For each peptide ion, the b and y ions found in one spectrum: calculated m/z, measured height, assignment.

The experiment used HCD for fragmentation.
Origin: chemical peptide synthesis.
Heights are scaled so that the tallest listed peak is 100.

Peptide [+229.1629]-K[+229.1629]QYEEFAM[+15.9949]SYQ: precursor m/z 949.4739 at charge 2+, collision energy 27
mz[147.076] = 7 = y1
mz[310.140] = 5 = y2
mz[397.172] = 3 = y3
mz[544.207] = 6 = y4
mz[568.821] = 16 = b5²⁺
mz[587.428] = 11 = b1
mz[615.244] = 2 = y5
mz[642.355] = 28 = b6²⁺
mz[677.874] = 50 = b7²⁺
mz[715.487] = 4 = b2
mz[751.392] = 85 = b8²⁺
mz[794.908] = 100 = b9²⁺
mz[876.439] = 91 = b10²⁺
mz[878.550] = 4 = b3
mz[1007.593] = 10 = b4
mz[1136.635] = 12 = b5
mz[1283.704] = 15 = b6
mz[1354.741] = 16 = b7

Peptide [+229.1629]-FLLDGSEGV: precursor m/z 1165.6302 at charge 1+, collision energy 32
mz[377.239] = 57 = b1
mz[490.323] = 63 = b2
mz[603.407] = 37 = b3
mz[676.315] = 1 = y7
mz[718.434] = 100 = b4
mz[775.455] = 15 = b5
mz[789.399] = 1 = y8
mz[862.487] = 17 = b6
mz[991.530] = 18 = b7
mz[1048.551] = 9 = b8

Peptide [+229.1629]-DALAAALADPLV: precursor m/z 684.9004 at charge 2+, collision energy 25
mz[231.170] = 4 = y2
mz[328.223] = 92 = y3
mz[443.250] = 18 = y4
mz[514.287] = 3 = y5
mz[529.318] = 3 = b3
mz[600.355] = 6 = b4
mz[627.371] = 3 = y6
mz[671.393] = 12 = b5
mz[698.408] = 1 = y7
mz[742.430] = 30 = b6
mz[855.514] = 18 = b7
mz[926.551] = 27 = b8
mz[1041.578] = 100 = b9

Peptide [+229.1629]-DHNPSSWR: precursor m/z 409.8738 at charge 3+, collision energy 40
mz[175.119] = 71 = y1
mz[241.632] = 12 = b2²⁺
mz[298.653] = 13 = b3²⁺
mz[316.661] = 6 = y5²⁺
mz[345.197] = 100 = b1
mz[361.198] = 13 = y2
mz[448.230] = 19 = y3
mz[482.256] = 48 = b2
mz[535.262] = 42 = y4
mz[596.299] = 8 = b3
mz[632.315] = 41 = y5

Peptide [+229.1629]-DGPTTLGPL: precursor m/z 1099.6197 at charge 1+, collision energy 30
mz[229.155] = 4 = y2
mz[286.176] = 3 = y3
mz[345.197] = 32 = b1
mz[399.260] = 2 = y4
mz[402.219] = 16 = b2
mz[499.271] = 6 = b3
mz[500.308] = 1 = y5
mz[600.319] = 29 = b4
mz[698.408] = 5 = y7
mz[701.367] = 78 = b5
mz[755.430] = 12 = y8
mz[814.451] = 100 = b6
mz[871.472] = 79 = b7
mz[968.525] = 4 = b8